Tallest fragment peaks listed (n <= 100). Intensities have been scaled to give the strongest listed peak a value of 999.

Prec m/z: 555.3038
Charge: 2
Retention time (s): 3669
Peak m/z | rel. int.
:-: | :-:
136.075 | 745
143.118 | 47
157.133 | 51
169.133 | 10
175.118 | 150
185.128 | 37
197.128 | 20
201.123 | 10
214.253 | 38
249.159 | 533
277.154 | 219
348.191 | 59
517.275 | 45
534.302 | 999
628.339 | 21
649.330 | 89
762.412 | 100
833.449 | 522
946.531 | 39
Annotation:
ion	m/z
y4+	534.302
imm. Y	136.075
a2+	249.159
y7+	833.449
b2+	277.154
y1+	175.118
y6+	762.412
y5+	649.330
b3+	348.191
int(LA-CO)	157.133
y4-NH3+	517.275
y8+	946.531
int(LA)	185.128
int(PV)	197.128
int(PV-CO)	169.133
Suggested sequence: YLALDPVYR
Match confidence: 0.99
Also possible: -
Modifications: none; Elemental formula: C53H80N12O14; Calculated mass: 1108.5917 Da; Cleavages seen: 6 of 8

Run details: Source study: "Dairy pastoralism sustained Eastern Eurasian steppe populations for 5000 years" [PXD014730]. Protease for the digest: trypsin. For these measurements the instrument was Q Exactive.